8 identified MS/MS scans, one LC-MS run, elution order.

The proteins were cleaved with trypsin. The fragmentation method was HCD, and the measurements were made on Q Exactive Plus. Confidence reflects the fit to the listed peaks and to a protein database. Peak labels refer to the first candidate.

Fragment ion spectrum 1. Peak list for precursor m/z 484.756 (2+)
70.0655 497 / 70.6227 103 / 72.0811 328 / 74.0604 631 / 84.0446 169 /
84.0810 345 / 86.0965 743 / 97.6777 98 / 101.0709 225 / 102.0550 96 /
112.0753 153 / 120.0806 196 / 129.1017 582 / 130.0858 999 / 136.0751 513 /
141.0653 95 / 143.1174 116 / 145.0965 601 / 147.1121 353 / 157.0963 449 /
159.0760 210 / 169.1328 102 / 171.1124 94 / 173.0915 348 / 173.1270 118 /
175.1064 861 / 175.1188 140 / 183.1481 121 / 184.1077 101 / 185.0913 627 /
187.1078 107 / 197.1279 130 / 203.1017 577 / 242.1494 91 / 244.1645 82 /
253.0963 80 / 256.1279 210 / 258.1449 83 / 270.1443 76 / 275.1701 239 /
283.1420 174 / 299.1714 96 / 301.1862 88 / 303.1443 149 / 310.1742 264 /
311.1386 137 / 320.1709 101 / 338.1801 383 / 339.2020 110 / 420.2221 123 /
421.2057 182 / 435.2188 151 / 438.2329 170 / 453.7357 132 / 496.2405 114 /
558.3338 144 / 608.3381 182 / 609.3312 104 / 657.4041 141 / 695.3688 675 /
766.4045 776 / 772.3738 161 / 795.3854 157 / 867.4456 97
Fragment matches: y1 +K 147.1121 | y2 +Y 310.1742 | y3 +Q 438.2329 | y5 +GL 608.3381 | y6 +S 695.3688 | y7 +A 766.4045 | y8 +T 867.4456 | b2 +TT 203.1017 | y1-H2O 129.1017 | y1-NH3 130.0858 | y3-H2O 420.2221 | y3-NH3 421.2057 | b2-H2O 185.0913 | b3-H2O 256.1279 | a1 74.0604 | a2 175.1064 | int AS-H2O 141.0653 | int GL-CO 143.1174 | int TA-CO 145.0965 | int AS 159.0760 | int GL 171.1124 | int TA 173.0915 | int LQ 242.1494 | int SGL 258.1449 | int GLQ 299.1714 | Q-NH3 immonium 84.0446 | K-NH3 immonium 84.0810 | L/I immonium 86.0965 | Q immonium 101.0709 | Y immonium 136.0751
Best hit: TTASGLQYK
Confidence: confident, 99%

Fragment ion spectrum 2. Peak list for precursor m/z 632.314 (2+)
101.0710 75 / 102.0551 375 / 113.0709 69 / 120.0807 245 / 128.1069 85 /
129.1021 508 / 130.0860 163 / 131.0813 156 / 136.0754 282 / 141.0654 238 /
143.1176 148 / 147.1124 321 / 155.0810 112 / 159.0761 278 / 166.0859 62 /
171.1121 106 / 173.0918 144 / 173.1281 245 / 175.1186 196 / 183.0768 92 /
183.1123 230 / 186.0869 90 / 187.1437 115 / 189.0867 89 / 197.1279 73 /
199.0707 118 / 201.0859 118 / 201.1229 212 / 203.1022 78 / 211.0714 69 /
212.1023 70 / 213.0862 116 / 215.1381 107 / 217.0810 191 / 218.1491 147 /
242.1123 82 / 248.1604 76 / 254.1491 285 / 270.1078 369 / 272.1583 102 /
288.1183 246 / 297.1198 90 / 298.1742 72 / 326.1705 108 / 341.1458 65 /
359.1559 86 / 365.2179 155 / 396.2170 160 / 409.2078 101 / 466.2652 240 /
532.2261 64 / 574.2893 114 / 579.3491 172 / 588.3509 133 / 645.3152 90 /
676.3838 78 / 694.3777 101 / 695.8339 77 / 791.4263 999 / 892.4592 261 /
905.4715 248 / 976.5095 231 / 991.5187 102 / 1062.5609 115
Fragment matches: y1 +K 147.1124 | y2 +A 218.1491 | y3 +F 365.2179 | y4 +T 466.2652 | y5 +I 579.3491 | y6 +D 694.3777 | y7 +P 791.4263 | y7++ 396.2170 | y8 +N 905.4715 | y9 +A 976.5095 | b2 +AS 159.0761 | b3 +E 288.1183 | b4 +A 359.1559 | y1-H2O 129.1021 | y1-NH3 130.0860 | y2-NH3 201.1229 | b2-H2O 141.0654 | b3-H2O 270.1078 | b4-H2O 341.1458 | a2 131.0813 | int EA-CO 173.0918 | int EA-H2O 183.0768 | int AN 186.0869 | int IT-CO 187.1437 | int SE-CO 189.0867 | int IT-H2O 197.1279 | int SE-H2O 199.0707 | int EA 201.0859 | int NP 212.1023 | int PD 213.0862 | int IT 215.1381 | int SE 217.0810 | int PDI 326.1705 | int PDITF 574.2893 | E immonium 102.0551 | F immonium 120.0807
Best hit: ASEANPDITFAK
Confidence: confident, 99%

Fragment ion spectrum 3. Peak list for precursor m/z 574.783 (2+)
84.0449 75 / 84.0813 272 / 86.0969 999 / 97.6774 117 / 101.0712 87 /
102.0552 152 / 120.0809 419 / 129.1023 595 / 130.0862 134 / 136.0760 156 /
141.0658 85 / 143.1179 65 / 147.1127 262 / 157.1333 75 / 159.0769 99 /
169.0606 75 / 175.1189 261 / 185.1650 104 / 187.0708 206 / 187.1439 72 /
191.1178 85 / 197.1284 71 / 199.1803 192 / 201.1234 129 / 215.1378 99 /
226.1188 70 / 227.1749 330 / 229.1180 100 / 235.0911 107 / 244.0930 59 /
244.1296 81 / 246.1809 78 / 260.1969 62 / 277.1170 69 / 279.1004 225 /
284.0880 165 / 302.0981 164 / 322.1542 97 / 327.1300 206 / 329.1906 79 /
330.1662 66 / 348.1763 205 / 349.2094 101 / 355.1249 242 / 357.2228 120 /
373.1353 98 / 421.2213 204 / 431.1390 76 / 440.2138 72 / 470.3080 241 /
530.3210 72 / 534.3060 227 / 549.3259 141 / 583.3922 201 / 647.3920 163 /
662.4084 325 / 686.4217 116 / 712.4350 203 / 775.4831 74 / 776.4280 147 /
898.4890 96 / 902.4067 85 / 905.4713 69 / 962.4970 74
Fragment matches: y1 +R 175.1189 | y2 +M(ox) 322.1542 | y3 +V 421.2213 | y4 +L 534.3060 | y5 +L 647.3920 | y6 +E 776.4280 | y7 +E 905.4713 | y8 +G 962.4970 | b2 +AD 187.0708 | b3 +G 244.0930 | b4 +E 373.1353 | y3-CH4SO 357.2228 | y4-CH4SO 470.3080 | y5-CH4SO 583.3922 | y6-CH4SO 712.4350 | b2-H2O 169.0606 | b4-H2O 355.1249 | a2 159.0769 | int DGE-H2O 284.0880 | int DGE 302.0981 | int DGEE 431.1390 | E-H2O immonium 84.0449 | L/I immonium 86.0969 | E immonium 102.0552
Best hit: ADGEELLVM(ox)R
Confidence: confident, 99%

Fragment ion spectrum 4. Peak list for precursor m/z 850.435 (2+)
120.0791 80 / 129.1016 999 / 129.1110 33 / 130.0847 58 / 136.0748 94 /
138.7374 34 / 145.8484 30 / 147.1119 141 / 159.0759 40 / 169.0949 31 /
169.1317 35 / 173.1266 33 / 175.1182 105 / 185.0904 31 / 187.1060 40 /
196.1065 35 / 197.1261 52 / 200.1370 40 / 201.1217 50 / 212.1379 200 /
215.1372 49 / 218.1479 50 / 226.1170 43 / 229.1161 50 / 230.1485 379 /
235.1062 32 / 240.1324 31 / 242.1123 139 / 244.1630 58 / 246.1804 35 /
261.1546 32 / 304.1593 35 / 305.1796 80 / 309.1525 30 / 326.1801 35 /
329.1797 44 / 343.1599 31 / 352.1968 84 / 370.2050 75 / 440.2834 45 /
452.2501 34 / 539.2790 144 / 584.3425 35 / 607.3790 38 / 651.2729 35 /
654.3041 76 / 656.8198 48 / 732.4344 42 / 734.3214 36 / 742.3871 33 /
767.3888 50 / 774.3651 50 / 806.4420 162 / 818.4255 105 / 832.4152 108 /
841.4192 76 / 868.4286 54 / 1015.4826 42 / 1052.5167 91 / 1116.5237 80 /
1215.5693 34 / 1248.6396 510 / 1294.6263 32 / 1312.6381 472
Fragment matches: y1 +K 147.1119 | y2 +A 218.1479 | y3 +S 305.1796 | y4 +F 452.2501 | y5 +S 539.2790 | y6 +D 654.3041 | y7 +I 767.3888 | y8 +T 868.4286 | y9 +M(ox) 1015.4826 | y10 +T 1116.5237 | y11 +V 1215.5693 | y12 +P 1312.6381 | y12++ 656.8198 | b2 +GT 159.0759 | b6 584.3425 | b8 +TM(ox) 832.4152 | y1-H2O 129.1016 | y1-NH3 130.0847 | y2-H2O 200.1370 | y2-NH3 201.1217 | y10-CH4SO 1052.5167 | y12-CH4SO 1248.6396 | y12-H2O 1294.6263 | b3-H2O 242.1123 | b4-H2O 370.2050 | prec-CH4SO++ 818.4255 | prec-H2O++ 841.4192 | F immonium 120.0791
Best hit: GTTKPVTM(ox)TIDSFSAK
Confidence: confident, 99%

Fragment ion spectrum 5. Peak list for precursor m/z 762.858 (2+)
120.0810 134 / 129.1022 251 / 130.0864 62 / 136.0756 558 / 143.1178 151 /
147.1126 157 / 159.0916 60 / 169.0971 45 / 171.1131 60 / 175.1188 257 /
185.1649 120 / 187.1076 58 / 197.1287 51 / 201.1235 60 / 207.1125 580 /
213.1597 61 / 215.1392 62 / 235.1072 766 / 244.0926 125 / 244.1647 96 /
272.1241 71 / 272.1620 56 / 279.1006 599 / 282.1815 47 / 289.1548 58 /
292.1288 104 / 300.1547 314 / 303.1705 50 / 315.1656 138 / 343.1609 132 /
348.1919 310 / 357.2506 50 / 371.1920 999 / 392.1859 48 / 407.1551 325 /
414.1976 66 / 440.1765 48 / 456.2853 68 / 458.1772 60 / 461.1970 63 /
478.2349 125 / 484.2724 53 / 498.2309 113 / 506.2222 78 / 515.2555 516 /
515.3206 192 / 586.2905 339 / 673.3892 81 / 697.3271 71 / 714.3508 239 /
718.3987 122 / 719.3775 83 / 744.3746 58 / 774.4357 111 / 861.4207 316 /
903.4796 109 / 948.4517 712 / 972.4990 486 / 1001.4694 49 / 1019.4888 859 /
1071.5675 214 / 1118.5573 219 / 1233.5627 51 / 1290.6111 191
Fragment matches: y1 +R 175.1188 | y5 515.2555 | y6 +A 586.2905 | y7 +Q 714.3508 | y8 +F 861.4207 | y9 +S 948.4517 | y10 +A 1019.4888 | y11 +V 1118.5573 | y13 +GD 1290.6111 | b2 +YA 235.1072 | b3 +G 292.1288 | b4 +D 407.1551 | b5 +V 506.2222 | y5-NH3 498.2309 | y7-NH3 697.3271 | y10-H2O 1001.4694 | a2 207.1125 | int VA-CO 143.1178 | int AP 169.0971 | int VA 171.1131 | int AGD 244.0926 | int GDV 272.1241 | int AGDV 343.1609 | F immonium 120.0810 | Y immonium 136.0756
Best hit: YAGDVASFQAPGGER
Confidence: confident, 99%

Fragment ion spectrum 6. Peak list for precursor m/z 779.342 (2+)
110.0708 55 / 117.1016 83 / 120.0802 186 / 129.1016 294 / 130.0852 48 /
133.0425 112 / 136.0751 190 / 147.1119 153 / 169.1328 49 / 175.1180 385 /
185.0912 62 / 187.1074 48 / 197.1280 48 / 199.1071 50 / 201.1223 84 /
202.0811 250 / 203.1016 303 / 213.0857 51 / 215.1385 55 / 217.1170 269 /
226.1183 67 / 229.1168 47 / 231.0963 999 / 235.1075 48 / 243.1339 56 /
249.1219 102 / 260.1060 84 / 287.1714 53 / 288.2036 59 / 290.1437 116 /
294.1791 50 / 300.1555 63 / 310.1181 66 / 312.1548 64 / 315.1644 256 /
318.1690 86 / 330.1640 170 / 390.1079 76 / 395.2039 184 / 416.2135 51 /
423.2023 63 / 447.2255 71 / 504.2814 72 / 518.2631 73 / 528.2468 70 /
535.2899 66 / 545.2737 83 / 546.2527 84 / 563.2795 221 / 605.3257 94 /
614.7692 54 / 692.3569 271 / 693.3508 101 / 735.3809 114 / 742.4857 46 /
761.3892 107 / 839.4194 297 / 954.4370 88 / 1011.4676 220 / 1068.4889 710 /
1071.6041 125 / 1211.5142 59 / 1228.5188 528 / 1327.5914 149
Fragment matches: y1 +R 175.1180 | y2 +D 290.1437 | y4 +TI 504.2814 | y5 +T 605.3257 | y6 +S 692.3569 | y7 +F 839.4194 | y8 +D 954.4370 | y9 +G 1011.4676 | y10 +G 1068.4889 | y11 +C(cam) 1228.5188 | y11++ 614.7692 | y12 +V 1327.5914 | b2 +TE 231.0963 | b3 +V 330.1640 | b2-H2O 213.0857 | b3-H2O 312.1548 | a2 203.1016 | int TI-H2O 197.1280 | int EV-CO 201.1223 | int TI 215.1385 | int EV 229.1168 | int FS 235.1075 | int VC(cam) 260.1060 | int C(cam)GGD 390.1079 | F immonium 120.0802 | C(cam) immonium 133.0425
Best hit: TEVC(cam)GGDFSTTIDR
Confidence: fairly confident, 90%

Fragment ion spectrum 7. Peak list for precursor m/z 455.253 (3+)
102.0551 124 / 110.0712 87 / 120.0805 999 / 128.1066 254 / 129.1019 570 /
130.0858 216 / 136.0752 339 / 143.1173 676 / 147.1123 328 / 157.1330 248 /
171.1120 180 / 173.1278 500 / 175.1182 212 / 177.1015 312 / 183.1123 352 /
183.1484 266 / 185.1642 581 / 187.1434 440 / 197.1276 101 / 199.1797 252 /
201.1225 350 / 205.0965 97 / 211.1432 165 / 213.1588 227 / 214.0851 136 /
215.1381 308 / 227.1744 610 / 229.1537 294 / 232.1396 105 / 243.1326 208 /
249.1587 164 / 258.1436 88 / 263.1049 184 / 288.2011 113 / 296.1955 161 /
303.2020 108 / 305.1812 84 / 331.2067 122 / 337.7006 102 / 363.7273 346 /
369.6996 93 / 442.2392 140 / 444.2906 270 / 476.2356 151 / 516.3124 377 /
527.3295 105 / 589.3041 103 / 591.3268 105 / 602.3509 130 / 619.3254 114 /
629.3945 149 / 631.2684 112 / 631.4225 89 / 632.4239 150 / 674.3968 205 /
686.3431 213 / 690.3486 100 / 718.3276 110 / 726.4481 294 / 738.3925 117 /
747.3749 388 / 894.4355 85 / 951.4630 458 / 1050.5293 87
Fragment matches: y1 +K 147.1123 | y3 +AS 305.1812 | y4 +H 442.2392 | y5 +F 589.3041 | y6 +T 690.3486 | y7 +G 747.3749 | y8 +F 894.4355 | y9 +G 951.4630 | y9++ 476.2356 | y10 +V 1050.5293 | b2 +VT 201.1225 | y1-H2O 129.1019 | y1-NH3 130.0858 | b2-H2O 183.1123 | b3-H2O 296.1955 | a2 173.1278 | H immonium 110.0712 | F immonium 120.0805
Best hit: VTLVGFGTFHASK
Confidence: confident, 99%

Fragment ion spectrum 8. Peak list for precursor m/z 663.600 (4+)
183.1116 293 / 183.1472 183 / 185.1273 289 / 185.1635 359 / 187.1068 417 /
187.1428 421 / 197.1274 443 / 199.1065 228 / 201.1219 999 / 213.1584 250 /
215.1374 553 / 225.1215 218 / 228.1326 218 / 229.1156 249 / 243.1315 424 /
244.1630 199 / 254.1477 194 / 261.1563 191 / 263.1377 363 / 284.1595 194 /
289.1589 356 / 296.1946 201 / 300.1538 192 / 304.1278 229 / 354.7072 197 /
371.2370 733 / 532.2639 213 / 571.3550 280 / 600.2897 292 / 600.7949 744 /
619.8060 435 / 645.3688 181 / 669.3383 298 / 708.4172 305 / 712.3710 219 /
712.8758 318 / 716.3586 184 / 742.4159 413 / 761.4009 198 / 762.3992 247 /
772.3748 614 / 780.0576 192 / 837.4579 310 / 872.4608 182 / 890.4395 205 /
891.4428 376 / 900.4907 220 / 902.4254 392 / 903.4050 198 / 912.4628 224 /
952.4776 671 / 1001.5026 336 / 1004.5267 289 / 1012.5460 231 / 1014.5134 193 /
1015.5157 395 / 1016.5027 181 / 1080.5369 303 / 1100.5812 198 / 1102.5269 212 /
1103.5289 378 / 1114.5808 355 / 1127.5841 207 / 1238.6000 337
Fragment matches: y3 +PVR 371.2370 | y5 +SI 571.3550 | y6 +H 708.4172 | y6++ 354.7072 | y7 +E 837.4579 | y8 +D 952.4776 | y9 +Q 1080.5369 | y11 +SA 1238.6000 | y11++ 619.8060 | y12++ +V 669.3383 | y21+++ 780.0576 | b2 +VT 201.1219 | b8 900.4907 | y9-NH3++ 532.2639 | b2-H2O 183.1116 | b3-H2O 296.1946
Best hit: VTIGFRPESLDVVSAQDEHSIPVR
Confidence: fairly confident, 90%